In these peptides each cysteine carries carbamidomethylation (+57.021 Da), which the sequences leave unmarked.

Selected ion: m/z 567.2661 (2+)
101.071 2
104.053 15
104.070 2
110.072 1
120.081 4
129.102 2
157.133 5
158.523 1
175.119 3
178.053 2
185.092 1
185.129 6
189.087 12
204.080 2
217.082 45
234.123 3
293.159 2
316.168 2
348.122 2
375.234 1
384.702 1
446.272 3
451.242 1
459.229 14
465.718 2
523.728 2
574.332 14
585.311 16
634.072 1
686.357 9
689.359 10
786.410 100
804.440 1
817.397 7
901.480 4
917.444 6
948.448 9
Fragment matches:
175.119  y1 +R
375.234  y3 +SL
446.272  y4 +A
574.332  y6 +GA
689.359  y7 +D
786.410  y8 +P
917.444  y9 +M
459.229  y9²⁺
217.082  b2 +SE
348.122  b3 +M
384.702  y8-H2O²⁺
189.087  a2
104.053  imm(M)
Matches:
- SEMPDGAASLR | high, 99%
Mods: none; Formula: C45H76N14O18S; Bond coverage: 7 of 10; Protein: N-succinylglutamate 5-semialdehyde dehydrogenase (astD, Q7ADE6); Taxon: Escherichia coli; Order taken from the database: S1-E2, G6-A7, S9-L10

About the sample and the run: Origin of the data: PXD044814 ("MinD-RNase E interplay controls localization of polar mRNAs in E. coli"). Material from Escherichia coli was analysed. Sample conditions: strain: chi1488 (minicell-producing); material: minicells (cell poles); extract: anti-GFP pull-down of MS2-GFP-bound RNA, on-bead tryptic digest. Digestion of the proteins employed trypsin. The data come from Q Exactive Plus. Fragment peaks have been charge-reduced to 1+ wherever their charge could be determined.